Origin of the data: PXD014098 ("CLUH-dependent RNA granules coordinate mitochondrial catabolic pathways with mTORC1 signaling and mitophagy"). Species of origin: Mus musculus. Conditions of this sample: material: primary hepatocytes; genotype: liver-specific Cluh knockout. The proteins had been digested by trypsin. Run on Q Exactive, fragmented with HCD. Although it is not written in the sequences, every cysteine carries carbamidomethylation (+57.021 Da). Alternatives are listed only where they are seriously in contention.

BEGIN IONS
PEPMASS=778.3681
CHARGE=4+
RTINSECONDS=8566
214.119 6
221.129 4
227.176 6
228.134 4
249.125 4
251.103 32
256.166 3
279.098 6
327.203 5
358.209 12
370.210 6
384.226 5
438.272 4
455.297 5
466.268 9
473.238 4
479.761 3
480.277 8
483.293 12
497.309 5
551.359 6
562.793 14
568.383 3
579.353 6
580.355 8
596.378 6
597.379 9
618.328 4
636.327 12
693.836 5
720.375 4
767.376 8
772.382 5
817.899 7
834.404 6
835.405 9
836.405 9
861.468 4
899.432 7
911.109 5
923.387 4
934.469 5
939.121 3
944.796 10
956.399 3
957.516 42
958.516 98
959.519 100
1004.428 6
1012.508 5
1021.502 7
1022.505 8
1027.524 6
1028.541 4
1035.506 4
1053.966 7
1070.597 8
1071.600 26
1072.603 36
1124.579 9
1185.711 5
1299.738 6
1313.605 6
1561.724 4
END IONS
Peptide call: DYTYSRLLGDEYTFDFPPHHHMIQK
Confidence in the match: high
Calculated mass: 3109.4392 Da; Cleavages seen: 11 of 24; Species: Mus musculus; Measured neutral mass: 3109.443 Da
Peak annotations:
- a2+, 251.103
- b2+, 279.098
- y9++, 562.793
- y10++, 636.327
- y11++, 693.836
- y12++, 767.376
- y13++, 817.899
- b7+, 899.432
- y22+++, 911.109
- y23+++, 944.796
- b8+, 1012.508
- y8+, 1027.524
- y9+, 1124.579
- b11+, 1313.605
Further peaks fit a co-eluting peptide: GVVNILPGSGSLVGQR, charge 2, m/z 776.95; its peaks: b3+ 256.166, b4+ 370.210, b5+ 483.293, b6+ 596.378, y10+ 957.516, y11+ 1070.597